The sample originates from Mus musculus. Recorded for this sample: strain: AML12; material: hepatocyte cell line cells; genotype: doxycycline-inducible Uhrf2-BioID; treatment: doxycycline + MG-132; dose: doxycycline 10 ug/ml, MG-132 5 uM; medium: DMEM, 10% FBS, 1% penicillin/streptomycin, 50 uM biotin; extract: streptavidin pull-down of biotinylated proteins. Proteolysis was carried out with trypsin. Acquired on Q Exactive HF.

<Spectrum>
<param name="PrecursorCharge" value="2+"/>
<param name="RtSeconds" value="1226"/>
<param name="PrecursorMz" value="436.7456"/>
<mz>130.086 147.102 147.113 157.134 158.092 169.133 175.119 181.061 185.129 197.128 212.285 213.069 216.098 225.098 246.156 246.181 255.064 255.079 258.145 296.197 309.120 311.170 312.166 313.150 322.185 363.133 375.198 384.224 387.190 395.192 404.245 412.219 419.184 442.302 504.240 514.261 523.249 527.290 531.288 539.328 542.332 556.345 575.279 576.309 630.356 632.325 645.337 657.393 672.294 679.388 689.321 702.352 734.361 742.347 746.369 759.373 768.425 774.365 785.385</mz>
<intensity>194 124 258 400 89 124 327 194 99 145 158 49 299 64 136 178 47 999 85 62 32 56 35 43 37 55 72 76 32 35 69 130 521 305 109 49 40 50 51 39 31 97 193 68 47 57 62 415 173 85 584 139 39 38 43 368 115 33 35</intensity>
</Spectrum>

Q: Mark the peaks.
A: 147.113 y1 +K, 246.181 y2 +V, 442.302 y4 +PV, 556.345 y5 +N, 657.393 y6 +T, 216.098 b2 +SQ, 130.086 y1-NH3, 768.425 y7-NH3, 384.224 y7-H2O^2, 296.197 internal PVV, 311.170 internal NPV, 313.150 internal TNP, 412.219 internal TNPV

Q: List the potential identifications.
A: SQTNPVVK - secure
Probably co-isolated: ALNAEEAR (2+), giving 175.119 y1, 185.129 b2, 246.156 y2, 375.198 y3, 504.240 y4, 575.279 y5, 689.321 y6